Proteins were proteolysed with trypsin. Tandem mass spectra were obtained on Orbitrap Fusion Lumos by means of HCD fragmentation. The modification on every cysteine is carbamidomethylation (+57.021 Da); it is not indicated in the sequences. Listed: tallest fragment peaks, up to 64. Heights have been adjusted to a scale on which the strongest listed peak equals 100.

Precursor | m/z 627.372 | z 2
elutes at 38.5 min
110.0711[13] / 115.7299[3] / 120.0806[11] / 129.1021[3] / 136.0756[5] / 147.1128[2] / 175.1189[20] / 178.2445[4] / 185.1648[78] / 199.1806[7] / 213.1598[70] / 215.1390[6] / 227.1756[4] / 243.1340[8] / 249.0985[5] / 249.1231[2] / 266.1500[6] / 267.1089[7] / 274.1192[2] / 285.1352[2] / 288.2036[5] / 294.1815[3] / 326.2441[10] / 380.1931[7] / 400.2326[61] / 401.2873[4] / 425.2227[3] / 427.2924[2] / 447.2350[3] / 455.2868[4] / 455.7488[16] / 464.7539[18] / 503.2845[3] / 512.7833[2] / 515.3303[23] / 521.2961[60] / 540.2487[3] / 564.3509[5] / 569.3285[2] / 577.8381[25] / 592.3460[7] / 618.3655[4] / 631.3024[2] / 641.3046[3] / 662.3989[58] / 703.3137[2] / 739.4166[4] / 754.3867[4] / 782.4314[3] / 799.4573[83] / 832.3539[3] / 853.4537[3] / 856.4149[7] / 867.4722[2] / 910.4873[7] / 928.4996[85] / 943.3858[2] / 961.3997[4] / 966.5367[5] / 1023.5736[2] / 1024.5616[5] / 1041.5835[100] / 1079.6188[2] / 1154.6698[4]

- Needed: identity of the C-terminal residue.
  Arginine, i.e. R.

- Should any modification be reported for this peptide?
  No, none.

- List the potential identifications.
  VIIEHFNLLR, probability 0.99

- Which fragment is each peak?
  175.12 y1, 288.20 y2, 401.29 y3, 515.33 y4, 662.40 y5, 799.46 y6, 400.23 y6²⁺, 928.50 y7, 464.75 y7²⁺, 1041.58 y8, 521.30 y8²⁺, 1154.67 y9, 577.84 y9²⁺, 213.16 b2, 326.24 b3, 455.29 b4, 592.35 b5, 739.42 b6, 853.45 b7, 966.54 b8, 1079.62 b9, 782.43 y6-NH3, 910.49 y7-H2O, 455.75 y7-H2O²⁺, 1023.57 y8-H2O, 1024.56 y8-NH3, 512.78 y8-NH3²⁺, 569.33 y9-NH3²⁺, 185.16 a2, 427.29 a4, 564.35 a5, 618.37 precursor-H2O²⁺, 199.18 internal II-CO, 215.14 internal IE-CO, 227.18 internal II, 243.13 internal IE, 249.10 internal EH-H2O, 267.11 internal EH, 285.14 internal HF, 380.19 internal IEH, 110.07 Imm-H, 120.08 Imm-F
Further peaks fit a co-eluting peptide: GSFEEYDMFK, charge 2, m/z 626.76; its peaks: 147.11 y1, 294.18 y2, 425.22 y3, 540.25 y4, 703.31 y5, 832.35 y6, 961.40 y7